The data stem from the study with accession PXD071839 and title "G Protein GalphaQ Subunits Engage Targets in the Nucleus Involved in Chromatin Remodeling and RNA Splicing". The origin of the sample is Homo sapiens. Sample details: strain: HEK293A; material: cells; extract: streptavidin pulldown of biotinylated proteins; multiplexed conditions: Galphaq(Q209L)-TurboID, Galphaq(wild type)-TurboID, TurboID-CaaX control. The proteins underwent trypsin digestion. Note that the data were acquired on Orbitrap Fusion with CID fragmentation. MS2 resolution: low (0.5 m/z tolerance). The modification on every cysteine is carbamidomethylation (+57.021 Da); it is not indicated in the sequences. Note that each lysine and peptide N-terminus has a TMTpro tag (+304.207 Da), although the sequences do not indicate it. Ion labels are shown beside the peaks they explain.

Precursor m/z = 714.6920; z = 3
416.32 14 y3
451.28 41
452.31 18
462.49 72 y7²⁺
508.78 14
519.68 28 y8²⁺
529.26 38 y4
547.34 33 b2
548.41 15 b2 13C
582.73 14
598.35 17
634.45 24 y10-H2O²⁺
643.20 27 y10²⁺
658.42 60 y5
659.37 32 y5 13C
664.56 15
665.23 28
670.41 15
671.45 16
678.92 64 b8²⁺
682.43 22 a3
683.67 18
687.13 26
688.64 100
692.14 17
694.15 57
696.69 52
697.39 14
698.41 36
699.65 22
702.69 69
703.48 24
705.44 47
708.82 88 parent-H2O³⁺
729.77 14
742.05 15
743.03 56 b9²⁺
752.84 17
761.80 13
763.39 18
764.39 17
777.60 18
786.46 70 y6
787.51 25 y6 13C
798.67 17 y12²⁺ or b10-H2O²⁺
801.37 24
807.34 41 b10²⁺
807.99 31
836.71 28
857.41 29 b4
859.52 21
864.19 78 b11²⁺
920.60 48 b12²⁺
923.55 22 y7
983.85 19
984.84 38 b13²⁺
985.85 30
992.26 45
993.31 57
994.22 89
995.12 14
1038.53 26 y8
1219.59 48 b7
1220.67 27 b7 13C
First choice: LEYFSCDHQELLQR (confidence 99%)
Chemical formula: C88[13C]7H145N23[15N]2O29S
Calculated mass: 2141.0536 Da
Error: +0.3 ppm
Backbone bonds with an ion: 10 of 13
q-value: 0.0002
Precursor neutral mass: 2141.054 Da
Order taken from the database: L1-E2, Y3-F4, S5-C6